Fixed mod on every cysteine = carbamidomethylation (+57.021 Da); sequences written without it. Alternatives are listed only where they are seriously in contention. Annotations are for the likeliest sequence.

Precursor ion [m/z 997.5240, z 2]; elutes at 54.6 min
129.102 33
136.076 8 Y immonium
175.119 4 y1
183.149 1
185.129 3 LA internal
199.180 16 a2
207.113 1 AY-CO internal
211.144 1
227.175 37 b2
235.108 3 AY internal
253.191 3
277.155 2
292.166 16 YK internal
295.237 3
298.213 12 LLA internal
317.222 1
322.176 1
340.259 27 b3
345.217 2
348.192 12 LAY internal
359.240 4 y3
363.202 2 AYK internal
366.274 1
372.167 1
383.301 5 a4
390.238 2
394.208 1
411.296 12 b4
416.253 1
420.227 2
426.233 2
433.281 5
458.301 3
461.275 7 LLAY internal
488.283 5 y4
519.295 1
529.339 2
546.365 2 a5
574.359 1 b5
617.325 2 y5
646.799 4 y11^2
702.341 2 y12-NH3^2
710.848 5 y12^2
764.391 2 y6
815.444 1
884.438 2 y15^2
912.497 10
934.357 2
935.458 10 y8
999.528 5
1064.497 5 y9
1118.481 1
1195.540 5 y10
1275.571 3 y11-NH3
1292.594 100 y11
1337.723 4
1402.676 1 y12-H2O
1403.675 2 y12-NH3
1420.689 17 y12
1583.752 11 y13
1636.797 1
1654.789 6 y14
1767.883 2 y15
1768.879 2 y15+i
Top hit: LLLAYKPMEGNFEEIAR
How sure: 99%
Mods: none; Chemical formula: C91H144N22O26S; Theoretical neutral mass: 1993.0343 Da; Protein's organism: Homo sapiens; Observed mass: 1993.033 Da; Order not fixed by the main ion series: G10-N11, I15-A16

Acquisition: Biological source: Homo sapiens. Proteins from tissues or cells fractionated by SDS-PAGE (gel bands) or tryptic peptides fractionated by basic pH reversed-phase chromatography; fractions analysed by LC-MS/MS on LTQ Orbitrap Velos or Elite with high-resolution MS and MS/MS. Conditions of this sample: clinical group: histologically normal; time: adult; material: monocytes; extract: basic reversed-phase peptide fractionation; method: basic reversed-phase fractionation, LTQ Orbitrap Elite; fraction: 05. Fragmentation: HCD.